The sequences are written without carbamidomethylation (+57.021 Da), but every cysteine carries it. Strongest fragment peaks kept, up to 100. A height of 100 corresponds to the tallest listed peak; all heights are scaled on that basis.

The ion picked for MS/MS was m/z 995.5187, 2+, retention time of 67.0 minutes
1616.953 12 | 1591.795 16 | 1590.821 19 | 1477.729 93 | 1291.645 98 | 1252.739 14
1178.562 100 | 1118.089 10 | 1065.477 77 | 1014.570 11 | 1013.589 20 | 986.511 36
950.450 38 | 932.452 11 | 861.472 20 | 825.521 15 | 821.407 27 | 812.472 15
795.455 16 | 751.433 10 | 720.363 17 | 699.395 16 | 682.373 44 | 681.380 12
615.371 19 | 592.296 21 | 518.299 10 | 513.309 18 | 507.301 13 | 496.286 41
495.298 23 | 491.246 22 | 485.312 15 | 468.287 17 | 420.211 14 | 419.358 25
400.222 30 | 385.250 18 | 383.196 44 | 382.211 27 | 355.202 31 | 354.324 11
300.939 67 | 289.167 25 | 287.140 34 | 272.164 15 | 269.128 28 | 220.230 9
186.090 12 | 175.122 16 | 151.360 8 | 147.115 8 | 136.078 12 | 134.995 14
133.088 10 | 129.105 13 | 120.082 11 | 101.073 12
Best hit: QGTLLWLLDETQTAMGGR 0.99
Chemical formula: C86H140N24O28S
Theoretical neutral mass: 1988.9990 Da
Precursor mass error: +12.0 ppm
Cleavages seen: 15 of 17
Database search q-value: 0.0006
Protein: DNA mismatch repair protein MutS (mutS, A0A1D2LYB1)
Protein's organism: Brochothrix thermosphacta
Neutral mass: 1989.023 Da
Matched peaks: 1178.562 (y11); 1291.645 (y12); 1477.729 (y13); 1065.477 (y10); 383.196 (b4-NH3); 682.373 (b6-NH3); 496.286 (b5-NH3); 950.450 (y9); 986.511 (precursor-H2O²⁺); 287.140 (b3); 400.222 (b4); 269.128 (b3-H2O); 382.211 (b4-H2O); 821.407 (y8); 289.167 (y3); 495.298 (b5-H2O); 491.246 (y5); 592.296 (y6); 1590.821 (y14); 513.309 (b5); 385.250 (internal GTLL); 720.363 (y7); 699.395 (b6); 175.122 (y1); 795.455 (b7-NH3); 812.472 (b7); 272.164 (internal GTL); 485.312 (a5); 420.211 (y4); 681.380 (b6-H2O); 186.090 (b2); 101.073 (a1)

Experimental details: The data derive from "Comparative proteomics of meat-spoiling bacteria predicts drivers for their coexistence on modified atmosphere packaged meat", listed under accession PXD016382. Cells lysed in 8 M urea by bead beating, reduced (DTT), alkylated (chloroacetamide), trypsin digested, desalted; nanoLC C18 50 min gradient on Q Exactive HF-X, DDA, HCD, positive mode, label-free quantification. The sample: material: bacterial cells; medium: meat simulation medium; time: exponential growth phase. Proteins were digested with trypsin. Acquisition details: instrument Q Exactive HF-X, fragmentation HCD.